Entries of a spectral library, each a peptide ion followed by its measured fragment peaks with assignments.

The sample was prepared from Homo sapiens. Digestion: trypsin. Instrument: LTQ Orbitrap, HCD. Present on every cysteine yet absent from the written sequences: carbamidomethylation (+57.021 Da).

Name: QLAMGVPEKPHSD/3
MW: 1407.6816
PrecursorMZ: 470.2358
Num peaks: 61
110.072 4 imm H
120.081 5
127.087 14
129.066 4
129.103 29 internal GV-28
141.066 4
147.112 4
152.514 2
157.097 4 internal GV
159.102 4
175.090 15 internal AM-28
189.070 13 internal MG
193.427 3
196.145 14
197.129 43 internal VP
199.108 10 internal PE-28
203.085 13 internal AM
210.256 19
214.155 17 a2
221.076 12 y2
224.140 12 b2-18
225.124 4 b2-17
227.103 10 internal PE
235.120 23 internal PH
240.135 3
242.149 5 b2
260.107 22 internal AMG
260.195 4
268.166 5
288.137 5 internal MGV
295.173 5 b3-18
296.161 8 b3-17
322.151 3 internal PHS
331.179 10
338.674 6
347.679 6
351.203 5
355.197 8 internal PEK
358.135 8 y3
359.174 4 internal AMGV
396.189 15 y7-18(2+)
405.195 100 y7(2+)
426.215 4 b4-18
437.180 11 y4-18
455.189 49 y4
483.239 55 y9(2+)
484.234 11
548.758 4 y10(2+)
554.312 11
565.259 3
582.308 13 b6-18
583.282 16 y5
589.308 12 internal PEKPH
605.081 3
658.333 3
694.323 7 y6-18
712.320 13 y6
791.373 7 y7-18
809.380 81 y7
966.465 4
1171.762 3
Est. probability: 0.99

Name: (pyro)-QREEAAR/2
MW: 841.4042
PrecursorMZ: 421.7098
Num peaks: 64
112.088 24 imm R-17
113.071 6
114.067 6
115.087 14
116.071 14
120.081 11
129.065 4
129.102 8
130.087 4
147.113 12
154.062 4
157.109 5 y1-18
158.093 35 y1-17
165.102 7
173.129 8
175.119 100 y1
181.097 5
208.108 4
209.092 22
210.250 15
223.119 7
226.119 7
229.130 12 y2-17
240.147 12 a2
241.081 4
246.156 27 y2
251.114 31 b2-17
258.145 3
259.108 4
268.141 32 b2
275.171 5
276.134 17
317.194 62 y3
352.161 5
357.680 6 y6-17(2+)
369.188 9 a3
380.157 18 b3-17
383.181 5
387.201 3
391.694 3
392.190 12
397.185 11 b3
399.716 4
400.699 5
404.684 7
405.210 6
412.706 11 precursor-18(2+)
413.700 4
428.226 8 y4-18
446.236 43 y4
498.230 13 a4
509.202 6 b4-17
526.226 44 b4
539.257 8
557.268 21 y5-18
569.268 7 a5
575.279 68 y5
585.260 4
597.265 48 b5
640.306 33 a6
643.309 5
668.302 60 b6
685.327 8
686.313 28
Est. probability: 0.99

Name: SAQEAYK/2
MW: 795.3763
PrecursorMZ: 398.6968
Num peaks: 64
112.087 9
113.071 8
115.051 8
115.087 8
127.086 21
128.082 14
129.066 15
129.103 100 y1-18
130.087 40 y1-17
131.082 60 a2
131.118 8
136.076 22 imm Y
147.113 62 y1
155.081 12
157.133 11
158.092 19
159.077 29 b2
169.133 10
171.113 13
173.129 10
175.120 52
186.123 14
187.144 8
197.127 8
199.107 18
209.090 8
212.103 29
213.086 13
226.082 9
226.116 8
230.113 8
241.080 8
252.095 10
252.133 9
261.155 15
278.078 9
285.154 10
296.088 11
310.178 11 y2
318.180 7
322.154 9
337.225 8
340.196 22
341.182 11
343.232 18
349.154 11
349.201 53
358.208 41
358.665 41
366.173 9
367.158 33
381.214 22 y3
382.954 13
395.156 11
496.202 16
510.260 13 y4
543.327 9
600.348 27
620.303 8 y5-18
621.294 28 y5-17
622.285 9
638.309 19 y5
697.396 20
709.349 9 y6
Est. probability: 0.99